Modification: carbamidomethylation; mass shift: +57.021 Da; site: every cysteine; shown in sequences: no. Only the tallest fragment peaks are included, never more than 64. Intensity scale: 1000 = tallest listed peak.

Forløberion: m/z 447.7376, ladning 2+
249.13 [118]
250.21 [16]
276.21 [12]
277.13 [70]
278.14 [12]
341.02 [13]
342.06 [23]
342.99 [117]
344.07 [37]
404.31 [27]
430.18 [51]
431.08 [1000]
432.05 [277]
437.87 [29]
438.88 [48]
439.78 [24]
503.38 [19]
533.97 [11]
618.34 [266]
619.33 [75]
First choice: YIDVQTR
ID confidence: 0.99
Molecular formula: C39H63N11O13
Explained intensity: 27%
Cleavages seen: 3 of 6
Peaks accounted for: a2 = 249.13, y2 = 276.21, b2 = 277.13, y3 = 404.31, precursor-H2O^2 = 438.88, y5 = 618.34, b5 = 619.33

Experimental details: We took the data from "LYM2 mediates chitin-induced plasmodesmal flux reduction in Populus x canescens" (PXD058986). Organism: Populus tremula x Populus alba. Experimental condition: strain: INRA 717-1B4; material: leaf; extract: chitin bead affinity pull-down, SDS-PAGE gel slice in-gel tryptic digest. Digestion of the proteins employed trypsin. The data come from LTQ Orbitrap Velos. Fragments were measured at unit resolution, so match them within 0.5 m/z.